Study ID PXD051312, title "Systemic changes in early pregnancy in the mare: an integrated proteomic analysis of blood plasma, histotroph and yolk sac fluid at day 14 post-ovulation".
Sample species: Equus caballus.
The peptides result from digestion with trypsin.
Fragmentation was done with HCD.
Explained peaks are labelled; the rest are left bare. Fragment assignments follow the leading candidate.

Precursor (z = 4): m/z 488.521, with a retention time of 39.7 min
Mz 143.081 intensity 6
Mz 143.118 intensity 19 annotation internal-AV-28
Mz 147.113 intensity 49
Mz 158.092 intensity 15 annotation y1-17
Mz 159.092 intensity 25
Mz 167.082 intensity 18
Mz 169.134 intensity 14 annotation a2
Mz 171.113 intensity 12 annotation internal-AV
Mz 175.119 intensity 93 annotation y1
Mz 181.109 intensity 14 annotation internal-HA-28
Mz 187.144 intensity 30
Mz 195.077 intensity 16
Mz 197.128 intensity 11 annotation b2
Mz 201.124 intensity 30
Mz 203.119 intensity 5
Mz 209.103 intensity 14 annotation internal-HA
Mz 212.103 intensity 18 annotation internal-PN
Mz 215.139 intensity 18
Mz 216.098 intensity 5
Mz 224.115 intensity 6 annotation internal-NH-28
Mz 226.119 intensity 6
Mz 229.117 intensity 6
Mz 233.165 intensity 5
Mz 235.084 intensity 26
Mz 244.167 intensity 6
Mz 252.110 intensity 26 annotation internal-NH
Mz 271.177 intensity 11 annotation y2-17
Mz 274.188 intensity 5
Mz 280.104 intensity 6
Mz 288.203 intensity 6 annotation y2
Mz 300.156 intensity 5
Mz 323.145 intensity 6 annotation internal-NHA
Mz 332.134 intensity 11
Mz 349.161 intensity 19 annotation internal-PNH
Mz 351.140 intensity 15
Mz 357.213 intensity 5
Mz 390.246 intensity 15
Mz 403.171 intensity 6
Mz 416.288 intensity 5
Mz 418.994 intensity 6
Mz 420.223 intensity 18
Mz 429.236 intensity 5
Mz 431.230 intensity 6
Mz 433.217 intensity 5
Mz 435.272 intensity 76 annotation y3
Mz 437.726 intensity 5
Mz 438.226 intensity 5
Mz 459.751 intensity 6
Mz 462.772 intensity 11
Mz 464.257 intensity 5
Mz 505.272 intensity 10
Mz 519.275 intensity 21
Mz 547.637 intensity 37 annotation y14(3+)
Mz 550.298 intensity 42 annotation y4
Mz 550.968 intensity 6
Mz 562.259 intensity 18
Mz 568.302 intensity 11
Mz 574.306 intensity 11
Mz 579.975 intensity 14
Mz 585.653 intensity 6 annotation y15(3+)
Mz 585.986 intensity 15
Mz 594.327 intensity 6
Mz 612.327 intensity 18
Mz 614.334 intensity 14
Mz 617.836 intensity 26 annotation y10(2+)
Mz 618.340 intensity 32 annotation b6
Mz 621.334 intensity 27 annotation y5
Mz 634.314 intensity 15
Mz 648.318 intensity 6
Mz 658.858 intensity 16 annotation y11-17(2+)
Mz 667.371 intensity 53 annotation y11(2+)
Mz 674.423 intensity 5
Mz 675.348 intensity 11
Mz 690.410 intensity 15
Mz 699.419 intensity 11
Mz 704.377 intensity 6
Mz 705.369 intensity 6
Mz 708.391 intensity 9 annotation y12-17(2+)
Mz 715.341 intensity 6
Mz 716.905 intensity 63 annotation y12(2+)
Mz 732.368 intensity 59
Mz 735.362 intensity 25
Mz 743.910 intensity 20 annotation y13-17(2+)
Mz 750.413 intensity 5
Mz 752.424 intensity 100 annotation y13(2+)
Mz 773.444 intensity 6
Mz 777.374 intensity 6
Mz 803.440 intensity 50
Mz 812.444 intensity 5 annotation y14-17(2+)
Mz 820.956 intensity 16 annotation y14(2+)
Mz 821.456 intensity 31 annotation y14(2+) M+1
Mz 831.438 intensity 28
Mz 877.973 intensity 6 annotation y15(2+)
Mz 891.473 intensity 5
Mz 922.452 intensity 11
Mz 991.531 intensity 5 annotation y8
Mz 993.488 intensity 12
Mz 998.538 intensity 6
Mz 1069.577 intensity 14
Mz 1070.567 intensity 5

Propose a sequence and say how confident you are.
VPNHAVVSRQNKADFIR (high)
Probable co-eluting peptide: IKDIAWTEDSKR [z=3] - b3 357.213, y3 390.246, y4 505.272, y5 634.314, y6 735.362